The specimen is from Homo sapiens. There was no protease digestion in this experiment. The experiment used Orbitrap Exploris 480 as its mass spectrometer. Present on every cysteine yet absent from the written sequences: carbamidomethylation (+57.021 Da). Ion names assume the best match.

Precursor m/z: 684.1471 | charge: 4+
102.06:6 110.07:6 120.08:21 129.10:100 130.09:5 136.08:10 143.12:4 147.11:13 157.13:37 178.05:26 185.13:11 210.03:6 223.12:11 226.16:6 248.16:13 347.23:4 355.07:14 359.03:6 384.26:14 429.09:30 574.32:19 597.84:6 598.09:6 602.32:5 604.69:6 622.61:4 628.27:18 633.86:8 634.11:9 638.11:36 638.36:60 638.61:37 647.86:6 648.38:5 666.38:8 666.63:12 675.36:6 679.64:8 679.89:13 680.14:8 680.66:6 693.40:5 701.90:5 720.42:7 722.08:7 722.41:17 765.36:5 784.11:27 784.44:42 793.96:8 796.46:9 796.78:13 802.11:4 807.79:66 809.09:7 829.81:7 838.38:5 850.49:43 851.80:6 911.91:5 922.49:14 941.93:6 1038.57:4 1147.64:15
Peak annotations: [(102.06, "Imm-E"), (120.08, "Imm-F"), (129.10, "y1-H2O"), (130.09, "y1-NH3"), (147.11, "y1"), (157.13, "a2"), (185.13, "b2"), (226.16, "int PK"), (248.16, "y2"), (347.23, "y3"), (384.26, "b4"), (574.32, "y10++"), (604.69, "b16+++"), (638.11, "y22++++"), (638.36, "y22++++ isotope"), (638.61, "y22++++ 2nd isotope"), (647.86, "y11++"), (679.64, "precursor-H2O++++"), (679.89, "precursor-NH3++++"), (680.14, "precursor-NH3++++ isotope"), (720.42, "b13++"), (722.08, "y19+++"), (722.41, "y6"), (784.11, "y20+++"), (784.44, "y20+++ isotope"), (793.96, "b14++"), (796.46, "b21+++"), (807.79, "y21+++"), (850.49, "y22+++"), (922.49, "y8"), (1147.64, "y10")]
What it could be:
- ALKAWSVARLSQKFPKAEFVEVTK, probability 90%
Monoisotopic mass: 2732.5378 Da | Bond coverage: 11 of 23 | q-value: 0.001 | From protein: Albumin (ALB, P02769) | Position in protein: 233-256 | Species: Bos taurus | Measured neutral mass: 2732.559 Da | Order not shown by the fragments: A1-L2, S6-K13, P15-K16, A17-E18, F19-E21